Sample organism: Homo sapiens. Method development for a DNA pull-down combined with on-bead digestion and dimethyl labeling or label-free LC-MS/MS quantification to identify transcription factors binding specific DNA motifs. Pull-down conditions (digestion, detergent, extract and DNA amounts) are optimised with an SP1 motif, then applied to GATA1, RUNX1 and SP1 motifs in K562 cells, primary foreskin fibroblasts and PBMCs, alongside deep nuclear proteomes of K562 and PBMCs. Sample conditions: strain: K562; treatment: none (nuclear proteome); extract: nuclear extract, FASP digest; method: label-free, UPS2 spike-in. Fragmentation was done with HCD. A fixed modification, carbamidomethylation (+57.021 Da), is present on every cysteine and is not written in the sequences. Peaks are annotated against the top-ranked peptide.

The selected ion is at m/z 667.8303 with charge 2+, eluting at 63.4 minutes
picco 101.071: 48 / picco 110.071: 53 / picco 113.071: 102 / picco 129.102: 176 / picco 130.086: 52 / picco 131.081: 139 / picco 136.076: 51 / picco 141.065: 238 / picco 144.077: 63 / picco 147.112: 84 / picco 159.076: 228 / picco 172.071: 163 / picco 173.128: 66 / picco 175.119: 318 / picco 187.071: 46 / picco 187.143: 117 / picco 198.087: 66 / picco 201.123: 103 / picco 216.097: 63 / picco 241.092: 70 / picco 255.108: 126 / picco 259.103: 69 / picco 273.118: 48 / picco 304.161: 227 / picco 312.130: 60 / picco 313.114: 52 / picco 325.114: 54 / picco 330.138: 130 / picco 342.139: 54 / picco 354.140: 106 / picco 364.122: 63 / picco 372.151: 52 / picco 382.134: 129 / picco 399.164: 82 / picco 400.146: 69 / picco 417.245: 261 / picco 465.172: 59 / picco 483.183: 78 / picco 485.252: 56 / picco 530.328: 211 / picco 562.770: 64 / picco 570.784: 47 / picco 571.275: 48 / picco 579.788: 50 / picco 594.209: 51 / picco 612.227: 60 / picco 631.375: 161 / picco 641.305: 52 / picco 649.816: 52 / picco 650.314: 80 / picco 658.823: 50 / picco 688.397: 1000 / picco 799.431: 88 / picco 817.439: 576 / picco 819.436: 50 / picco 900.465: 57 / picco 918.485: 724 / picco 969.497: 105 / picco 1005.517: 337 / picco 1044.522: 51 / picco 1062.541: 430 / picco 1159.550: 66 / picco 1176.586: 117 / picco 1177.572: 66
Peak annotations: 175.119 y1 +R, 304.161 y2 +E, 417.245 y3 +L, 530.328 y4 +L, 631.375 y5 +T, 688.397 y6 +G, 817.439 y7 +E, 918.485 y8 +T, 1005.517 y9 +S, 1062.541 y10 +G, 1176.586 y11 +N, 159.076 b2 +GT, 273.118 b3 +N, 330.138 b4 +G, 799.431 y7-H2O, 1044.522 y10-H2O, 1159.550 y11-NH3, 579.788 y11-H2O++, 141.065 b2-H2O, 255.108 b3-H2O, 312.130 b4-H2O, 313.114 b4-NH3, 399.164 b5-H2O, 400.146 b5-NH3, 131.081 a2, 658.823 prec-H2O++, 144.077 internal NG-CO, 172.071 internal NG, 187.071 internal EG, 198.087 internal TN-H2O, 216.097 internal TN, 241.092 internal NGS-H2O, 259.103 internal NGS
Peptide call: GTNGSTEGTLLER 99%
Mods: none | Chemical formula: C53H91N17O23 | Share of listed intensity explained: 74% | Bond coverage: 11 of 12 | Protein match: DNA mismatch repair protein Msh6 (MSH6, P52701) | Residues: 749-761 | Measured neutral mass: 1333.646 Da